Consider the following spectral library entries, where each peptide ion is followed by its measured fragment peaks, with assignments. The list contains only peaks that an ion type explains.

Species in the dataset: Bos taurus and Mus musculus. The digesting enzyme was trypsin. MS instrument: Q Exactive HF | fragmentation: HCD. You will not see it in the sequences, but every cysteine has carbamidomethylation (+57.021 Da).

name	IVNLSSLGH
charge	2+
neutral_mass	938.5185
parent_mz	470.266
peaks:
- m/z=72.081, I=21 [Imm-V]
- m/z=86.097, I=100 [Imm-L/I]
- m/z=110.072, I=13 [Imm-H]
- m/z=156.077, I=35 [y1]
- m/z=185.165, I=67 [a2]
- m/z=195.088, I=5 [y2-H2O]
- m/z=213.098, I=34 [y2]
- m/z=213.160, I=19 [b2]
- m/z=326.183, I=7 [y3]
- m/z=327.204, I=12 [b3]
- m/z=413.212, I=11 [y4]
- m/z=500.246, I=17 [y5]
- m/z=727.374, I=7 [y7]
//
Assignment confidence: near certain

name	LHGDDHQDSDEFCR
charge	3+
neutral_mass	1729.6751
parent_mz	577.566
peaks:
- m/z=120.081, I=35 [Imm-F]
- m/z=175.119, I=74 [y1]
- m/z=223.156, I=36 [a2]
- m/z=251.149, I=100 [b2]
- m/z=318.123, I=25 [y2-NH3]
- m/z=425.140, I=49 [internal HGDD]
- m/z=482.216, I=49 [y3]
- m/z=611.257, I=59 [y4]
- m/z=726.285, I=24 [y5]
- m/z=732.260, I=27 [y12-NH3^2+]
- m/z=740.776, I=35 [y12^2+]
- m/z=813.317, I=76 [y6]
- m/z=928.353, I=88 [y7]
- m/z=1039.376, I=47 [y8-NH3]
- m/z=1056.402, I=37 [y8]
//
Assignment confidence: near certain

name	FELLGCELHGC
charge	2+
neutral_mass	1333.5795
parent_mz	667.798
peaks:
- m/z=102.055, I=7 [Imm-E]
- m/z=110.071, I=13 [Imm-H]
- m/z=120.081, I=55 [Imm-F]
- m/z=179.048, I=36 [y1]
- m/z=195.087, I=9 [internal HG]
- m/z=199.180, I=13 [internal LL-CO]
- m/z=227.173, I=7 [internal LL]
- m/z=243.133, I=7 [internal EL]
- m/z=249.123, I=62 [a2]
- m/z=251.149, I=6 [internal LH]
- m/z=277.119, I=100 [b2]
- m/z=373.128, I=42 [y3]
- m/z=390.200, I=20 [b3]
- m/z=486.209, I=13 [y4]
- m/z=597.240, I=16 [y5-H2O]
- m/z=775.286, I=7 [y6]
- m/z=832.306, I=41 [y7]
- m/z=945.392, I=18 [y8]
- m/z=1058.469, I=10 [y9]
//
Assignment confidence: near certain

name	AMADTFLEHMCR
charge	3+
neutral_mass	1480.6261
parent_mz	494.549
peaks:
- m/z=104.053, I=13 [Imm-M]
- m/z=110.071, I=8 [Imm-H]
- m/z=120.081, I=37 [Imm-F]
- m/z=159.076, I=7 [internal AD-CO]
- m/z=175.090, I=100 [a2]
- m/z=175.117, I=17 [y1]
- m/z=187.072, I=16 [internal AD]
- m/z=203.085, I=29 [b2]
- m/z=221.128, I=20 [internal TF-CO]
- m/z=249.123, I=17 [internal TF]
- m/z=270.108, I=18 [internal ADT-H2O]
- m/z=288.119, I=25 [internal ADT]
- m/z=302.126, I=14 [y4^2+]
- m/z=335.148, I=14 [y2]
- m/z=423.191, I=11 [y6^2+]
- m/z=466.189, I=31 [y3]
- m/z=496.725, I=15 [y7^2+]
- m/z=547.247, I=10 [y8^2+]
- m/z=603.250, I=68 [y4]
- m/z=604.759, I=7 [y9^2+]
- m/z=640.280, I=9 [y10^2+]
- m/z=732.290, I=65 [y5]
- m/z=845.374, I=60 [y6]
- m/z=992.445, I=24 [y7]
- m/z=1093.487, I=9 [y8]
//
Assignment confidence: near certain